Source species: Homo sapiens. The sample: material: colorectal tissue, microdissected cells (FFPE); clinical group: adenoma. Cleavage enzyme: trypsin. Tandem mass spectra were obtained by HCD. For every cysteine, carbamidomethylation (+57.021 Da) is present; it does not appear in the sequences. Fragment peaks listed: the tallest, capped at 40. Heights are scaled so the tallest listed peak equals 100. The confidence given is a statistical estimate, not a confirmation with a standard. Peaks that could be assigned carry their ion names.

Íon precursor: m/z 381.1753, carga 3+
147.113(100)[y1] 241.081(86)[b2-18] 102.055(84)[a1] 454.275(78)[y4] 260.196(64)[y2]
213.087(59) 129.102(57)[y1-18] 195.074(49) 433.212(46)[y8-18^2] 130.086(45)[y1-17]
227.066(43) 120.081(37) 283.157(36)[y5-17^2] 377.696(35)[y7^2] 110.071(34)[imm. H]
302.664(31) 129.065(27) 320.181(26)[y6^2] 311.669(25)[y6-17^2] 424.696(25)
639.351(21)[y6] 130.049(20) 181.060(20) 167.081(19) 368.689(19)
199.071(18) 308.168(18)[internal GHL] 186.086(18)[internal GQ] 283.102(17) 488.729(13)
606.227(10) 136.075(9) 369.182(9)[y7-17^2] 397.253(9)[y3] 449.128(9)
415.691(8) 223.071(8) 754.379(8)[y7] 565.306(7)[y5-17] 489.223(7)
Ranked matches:
* EEEN[+0.9840]GQGHLK | high
Modifications: deamidation on N4; Matched intensity: 64%; Bond coverage: 6 of 9; Source protein: Phosphorylated adapter RNA export protein (PHAX, Q9H814); Residues: 189-198; Taxon: Homo sapiens; Measured neutral mass: 1140.504 Da; Residues whose order the peaks leave open: G5-Q6